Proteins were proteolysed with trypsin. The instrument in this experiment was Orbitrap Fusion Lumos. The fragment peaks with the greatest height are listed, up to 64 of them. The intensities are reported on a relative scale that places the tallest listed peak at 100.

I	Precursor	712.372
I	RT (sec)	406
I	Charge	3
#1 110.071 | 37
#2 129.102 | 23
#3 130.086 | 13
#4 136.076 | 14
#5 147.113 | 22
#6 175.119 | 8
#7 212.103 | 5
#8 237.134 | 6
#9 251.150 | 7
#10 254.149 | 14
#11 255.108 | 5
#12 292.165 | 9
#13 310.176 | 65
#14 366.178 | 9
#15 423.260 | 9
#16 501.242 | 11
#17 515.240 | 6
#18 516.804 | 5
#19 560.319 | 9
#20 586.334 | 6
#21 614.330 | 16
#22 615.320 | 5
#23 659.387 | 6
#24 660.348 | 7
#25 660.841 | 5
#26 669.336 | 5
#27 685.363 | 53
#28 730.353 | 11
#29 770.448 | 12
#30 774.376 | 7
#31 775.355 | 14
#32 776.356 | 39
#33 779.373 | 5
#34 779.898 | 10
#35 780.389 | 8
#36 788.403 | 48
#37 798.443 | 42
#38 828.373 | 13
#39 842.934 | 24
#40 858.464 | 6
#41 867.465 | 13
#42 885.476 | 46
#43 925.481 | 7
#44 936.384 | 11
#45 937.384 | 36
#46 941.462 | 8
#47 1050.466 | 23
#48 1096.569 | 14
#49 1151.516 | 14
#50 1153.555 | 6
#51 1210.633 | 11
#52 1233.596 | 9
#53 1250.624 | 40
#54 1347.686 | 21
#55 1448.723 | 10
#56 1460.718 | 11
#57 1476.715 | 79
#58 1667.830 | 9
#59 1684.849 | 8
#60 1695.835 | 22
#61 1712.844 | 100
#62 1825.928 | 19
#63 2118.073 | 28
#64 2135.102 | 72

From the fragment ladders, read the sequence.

Precursor neutral mass is 2134.094 Da (m/z 712.372, charge state 3+).

y fragments, read from the C-terminus, starting with one water and one proton (19.018):
y1 147.113: +128.095 = K
y2 310.176: +163.063 = Y
y3 423.260: +113.084 = L/I
y4 560.319: +137.059 = H
y5 659.387: +99.068 = V
y7 925.481: +266.094 = a mass that would fit E + H
y 1250.624: +325.143 = an unassigned stretch
Subtracting the last y ion from MH+: 884.48 = an unassigned stretch

Take a proton (1.007) as the start and read the b series from the N-terminus:
b 501.242: +500.235 = an unassigned stretch
b 614.330: +113.088 = L/I
b 685.363: +71.033 = A
b 798.443: +113.080 = L/I
b 885.476: +87.033 = S
b 1096.569: +211.093 = a mass that would fit N + P
b 1347.686: +251.117 = a mass that would fit H + N
b 1476.715: +129.029 = E
b 1712.844: +236.129 = a mass that would fit H + V
b 1825.928: +113.084 = L/I
From: last b ion; to: whole peptide (MH+ - H2O); difference: 291.16 = a mass that would fit K + Y

Across the two ladders, b 1096.569 to the complement of y 925.481: 114.06 = N
Across the two ladders, b 1347.686 to the complement of y 925.481: 137.06 = H

Combined: [gap 500.235]LALS[gap 211.093]NHEVHLYK. These steps give only the mass of each gap. Mass does not tell L from I, so L stands for either.

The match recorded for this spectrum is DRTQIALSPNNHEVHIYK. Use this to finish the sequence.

DRTQ accounts for the 500.235 gap (calc. 500.234).
PN accounts for the 211.093 gap (calc. 211.096).
Its calculated mass is 2134.092 Da, and the precursor gives 2134.094.

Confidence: 0.99
Fragment ions: [(1712.84, "b15"), (1476.72, "b13"), (2135.10, "parent"), (310.18, "y2"), (685.36, "b6"), (788.40, "b14^2+"), (885.48, "b8"), (798.44, "b7"), (1250.62, "y10"), (110.07, "H immonium"), (129.10, "y1-H2O"), (147.11, "y1"), (1695.84, "b15-NH3"), (1347.69, "b12"), (1825.93, "b16"), (614.33, "b5"), (1096.57, "b10"), (136.08, "Y immonium"), (130.09, "y1-NH3"), (867.47, "b8-H2O"), (770.45, "a7"), (501.24, "b4"), (730.35, "b13-NH3^2+"), (1448.72, "a13"), (560.32, "y4"), (1233.60, "y10-NH3"), (292.17, "y2-H2O"), (366.18, "int HEV"), (423.26, "y3"), (1684.85, "a15"), (251.15, "int HI"), (925.48, "y7"), (659.39, "y5"), (586.33, "a5"), (237.13, "int VH"), (212.10, "int PN"), (255.11, "b2-NH3"), (669.34, "y11^2+")]